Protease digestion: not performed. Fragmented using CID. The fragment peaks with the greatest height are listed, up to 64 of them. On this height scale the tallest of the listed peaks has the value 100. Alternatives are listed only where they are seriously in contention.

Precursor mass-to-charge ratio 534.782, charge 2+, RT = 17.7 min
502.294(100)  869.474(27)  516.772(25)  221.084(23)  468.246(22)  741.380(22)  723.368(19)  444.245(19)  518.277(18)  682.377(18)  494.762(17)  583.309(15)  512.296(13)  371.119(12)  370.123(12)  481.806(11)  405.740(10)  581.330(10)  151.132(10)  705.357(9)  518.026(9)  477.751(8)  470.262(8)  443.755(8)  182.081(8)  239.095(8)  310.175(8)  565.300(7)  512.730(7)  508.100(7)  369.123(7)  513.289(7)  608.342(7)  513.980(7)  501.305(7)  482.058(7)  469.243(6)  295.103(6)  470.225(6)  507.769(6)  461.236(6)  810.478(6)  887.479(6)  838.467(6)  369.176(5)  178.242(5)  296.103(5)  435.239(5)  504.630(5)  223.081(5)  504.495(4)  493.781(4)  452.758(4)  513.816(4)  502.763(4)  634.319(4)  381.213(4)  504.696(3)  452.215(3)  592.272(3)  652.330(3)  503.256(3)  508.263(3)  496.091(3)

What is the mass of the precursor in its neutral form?
Taking the proton mass 1.00728 off the m/z and then multiplying by 2 gives 1067.549 Da.

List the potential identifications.
  EEKTISAKY [99%]

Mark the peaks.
[(182.081, "y1"), (310.175, "y2"), (369.176, "b3-H2O"), (381.213, "y3"), (405.740, "y7²⁺"), (435.239, "b8-H2O²⁺"), (444.245, "b8²⁺"), (468.246, "y4"), (470.225, "b4-H2O"), (470.262, "y8²⁺"), (581.330, "y5"), (583.309, "b5-H2O"), (682.377, "y6"), (741.380, "b7-H2O"), (810.478, "y7"), (869.474, "b8-H2O"), (887.479, "b8")]

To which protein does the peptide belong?
Myosin-9 (MYH9, P35579), residues 1452 to 1460.

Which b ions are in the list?
b8.

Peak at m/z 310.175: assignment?
For m/z 310.175, the assignment is y2: the last 2 residues (KY), charge 1+.